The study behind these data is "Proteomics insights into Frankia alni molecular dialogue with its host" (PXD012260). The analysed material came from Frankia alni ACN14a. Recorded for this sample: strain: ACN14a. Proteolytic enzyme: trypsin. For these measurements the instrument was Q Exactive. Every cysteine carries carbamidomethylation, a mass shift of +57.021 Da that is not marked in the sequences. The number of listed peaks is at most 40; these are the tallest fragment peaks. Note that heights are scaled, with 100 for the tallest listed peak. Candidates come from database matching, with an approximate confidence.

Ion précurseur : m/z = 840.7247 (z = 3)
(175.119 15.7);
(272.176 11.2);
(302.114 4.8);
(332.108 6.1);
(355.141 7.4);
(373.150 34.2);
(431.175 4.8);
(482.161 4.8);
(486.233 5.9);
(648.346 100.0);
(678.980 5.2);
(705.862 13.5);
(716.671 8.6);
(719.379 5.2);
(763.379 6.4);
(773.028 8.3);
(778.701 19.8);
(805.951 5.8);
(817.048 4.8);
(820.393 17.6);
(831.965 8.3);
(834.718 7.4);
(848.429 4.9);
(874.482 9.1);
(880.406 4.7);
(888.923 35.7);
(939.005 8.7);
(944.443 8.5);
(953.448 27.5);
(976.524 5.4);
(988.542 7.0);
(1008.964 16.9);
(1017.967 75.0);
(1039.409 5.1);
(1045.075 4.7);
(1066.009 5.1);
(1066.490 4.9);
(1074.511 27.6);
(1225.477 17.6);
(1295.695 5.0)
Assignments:
175.119 y1
719.379 y6
848.429 y7
976.524 y8
1295.695 y10
648.346 y10++
705.862 y11++
763.379 y12++
820.393 y13++
888.923 y14++
953.448 y15++
1017.967 y16++
1074.511 y17++
716.671 y17+++
778.701 y18+++
817.048 y19+++
373.150 b3
486.233 b4
1225.477 b10
880.406 y14-NH3++
944.443 y15-H2O++
1008.964 y16-H2O++
1066.009 y17-NH3++
355.141 b3-H2O
834.718 prec-H2O+++
302.114 int. DW
482.161 int. HNDD
Rank 1: ADWIEEHNDDYRKELASWSR [very high, 99%]
Modifications: none | Elemental formula: C110H158N32O37 | Matched intensity: 85% | Bond coverage: 14 of 19 | Order taken from the database: Y11-R12, L15-S19